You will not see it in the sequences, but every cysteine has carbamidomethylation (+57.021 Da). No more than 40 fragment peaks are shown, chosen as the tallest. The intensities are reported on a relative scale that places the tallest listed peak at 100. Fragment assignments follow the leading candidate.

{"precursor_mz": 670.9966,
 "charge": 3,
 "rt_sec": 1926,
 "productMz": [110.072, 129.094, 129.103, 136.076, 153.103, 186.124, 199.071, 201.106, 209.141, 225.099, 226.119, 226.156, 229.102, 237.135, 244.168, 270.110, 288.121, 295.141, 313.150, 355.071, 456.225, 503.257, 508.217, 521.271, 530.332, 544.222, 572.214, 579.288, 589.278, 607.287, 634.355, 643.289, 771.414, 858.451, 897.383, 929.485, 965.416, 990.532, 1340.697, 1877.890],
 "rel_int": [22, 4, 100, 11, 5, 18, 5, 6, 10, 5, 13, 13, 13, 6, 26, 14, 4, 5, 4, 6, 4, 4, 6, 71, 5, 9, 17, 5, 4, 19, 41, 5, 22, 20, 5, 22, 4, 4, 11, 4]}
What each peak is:
ion	m/z
y5	521.271
y6	634.355
y9	929.485
y7	771.414
imm H	110.072
y8	858.451
b6-CH4SO	607.287
b5	572.214
b3-H2O	270.110
internal PAG	226.119
y14	1340.697
internal HV-CO	209.141
a5	544.222
internal HV	237.135
b5-CH4SO	508.217
b2-H2O	199.071
internal SH	225.099
b10-H2O	965.416
internal PAGS	313.150
y5-H2O	503.257
b3	288.121
Shortlist: {"DTAM[+15.9949]HVPAGSVASHLGTTSR": "90%"}
Modifications: oxidation on M4 | Chemical formula: C82H135N27O30S | Precursor mass error: +4.5 ppm | Backbone bonds with an ion: 8 of 19 | Residues the ladder does not order: D1-A3, M4-H5, P7-V11, G16-R20

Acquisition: Species of origin: Homo sapiens. The fragmentation method was HCD.